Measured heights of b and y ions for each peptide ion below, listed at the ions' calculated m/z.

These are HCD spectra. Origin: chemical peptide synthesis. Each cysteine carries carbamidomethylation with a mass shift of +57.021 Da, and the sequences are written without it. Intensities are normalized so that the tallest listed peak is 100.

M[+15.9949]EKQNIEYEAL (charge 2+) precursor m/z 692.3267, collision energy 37
132.102 = 100% [y1]
203.139 = 72% [y2]
277.085 = 25% [b2]
324.145 = 16% [b5++]
332.182 = 4% [y3]
380.687 = 20% [b6++]
405.180 = 20% [b3]
445.208 = 23% [b7++]
495.245 = 4% [y4]
526.740 = 4% [b8++]
533.239 = 28% [b4]
647.282 = 92% [b5]
760.366 = 49% [b6]
889.408 = 80% [b7]
1052.472 = 9% [b8]

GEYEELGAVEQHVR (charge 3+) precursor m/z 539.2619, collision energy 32
175.119 = 33% [y1]
187.071 = 36% [b2]
274.187 = 13% [y2]
411.246 = 19% [y3]
448.241 = 30% [y8++]
504.783 = 21% [y9++]
539.305 = 100% [y4]
569.304 = 21% [y10++]
633.826 = 22% [y11++]
668.347 = 46% [y5]
715.357 = 17% [y12++]
767.416 = 31% [y6]
838.453 = 21% [y7]
895.474 = 62% [y8]
1008.559 = 15% [y9]

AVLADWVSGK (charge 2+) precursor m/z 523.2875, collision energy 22
147.113 = 1% [y1]
171.113 = 100% [b2]
204.134 = 5% [y2]
284.197 = 35% [b3]
291.166 = 13% [y3]
346.174 = 1% [y6++]
355.234 = 11% [b4]
381.693 = 1% [y7++]
390.235 = 5% [y4]
438.235 = 80% [y8++]
470.261 = 3% [b5]
487.769 = 6% [y9++]
576.314 = 7% [y5]
656.340 = 2% [b6]
691.341 = 27% [y6]
755.409 = 2% [b7]
762.378 = 47% [y7]
842.441 = 1% [b8]
875.462 = 85% [y8]
899.462 = 1% [b9]
974.531 = 1% [y9]

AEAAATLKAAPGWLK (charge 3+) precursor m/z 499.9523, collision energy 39
147.113 = 49% [y1]
201.087 = 81% [b2]
260.197 = 38% [y2]
272.124 = 18% [b3]
300.679 = 3% [y5++]
343.161 = 2% [b4]
435.763 = 8% [y8++]
446.276 = 10% [y3]
492.305 = 2% [y9++]
503.298 = 10% [y4]
542.829 = 2% [y10++]
578.348 = 6% [y11++]
600.350 = 100% [y5]
649.385 = 2% [y13++]
671.388 = 26% [y6]
742.425 = 41% [y7]
827.462 = 2% [b9]
870.520 = 32% [y8]
983.604 = 10% [y9]
1084.651 = 8% [y10]